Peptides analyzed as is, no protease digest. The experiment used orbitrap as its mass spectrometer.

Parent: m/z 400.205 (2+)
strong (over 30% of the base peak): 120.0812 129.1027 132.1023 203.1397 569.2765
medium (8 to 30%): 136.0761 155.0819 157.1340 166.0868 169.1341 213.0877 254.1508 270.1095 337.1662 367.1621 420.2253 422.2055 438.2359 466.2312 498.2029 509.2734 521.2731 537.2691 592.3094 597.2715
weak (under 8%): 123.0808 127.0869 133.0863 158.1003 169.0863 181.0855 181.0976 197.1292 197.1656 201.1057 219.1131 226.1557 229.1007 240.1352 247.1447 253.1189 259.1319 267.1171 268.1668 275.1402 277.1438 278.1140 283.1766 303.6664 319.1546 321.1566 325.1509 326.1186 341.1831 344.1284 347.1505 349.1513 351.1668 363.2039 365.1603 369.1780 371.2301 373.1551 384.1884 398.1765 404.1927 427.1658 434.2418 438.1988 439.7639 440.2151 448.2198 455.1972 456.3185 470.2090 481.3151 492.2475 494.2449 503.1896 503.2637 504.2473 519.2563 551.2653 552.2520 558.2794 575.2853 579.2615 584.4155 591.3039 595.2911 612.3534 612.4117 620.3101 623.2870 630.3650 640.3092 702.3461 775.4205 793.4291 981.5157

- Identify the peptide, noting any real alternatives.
  MPDGPVAL (probable, 90%)

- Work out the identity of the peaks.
  132.1023 (y(1)); 203.1397 (y(2)); 229.1007 (b(2)); 344.1284 (b(3)); 498.2029 (b(5)); 597.2715 (b(6)); 326.1186 (b(3)-H2O); 579.2615 (b(6)-H2O); 201.1057 (a(2)); 470.2090 (a(5)); 569.2765 (a(6)); 254.1508 (int GPV); 268.1668 (int PVA); 270.1095 (int PDG); 367.1621 (int PDGP); 369.1780 (int DGPV); 466.2312 (int PDGPV); 537.2691 (int PDGPVA)

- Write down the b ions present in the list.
  b2, b3, b5 and b6.

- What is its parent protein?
  Cytoplasmic dynein 1 heavy chain 1 (DYNC1H1, Q14204), residues 1026 to 1033.

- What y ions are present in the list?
  y1 and y2.

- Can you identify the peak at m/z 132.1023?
  The signal at m/z 132.1023 is annotated y(1): the last residue (L), charge 1+.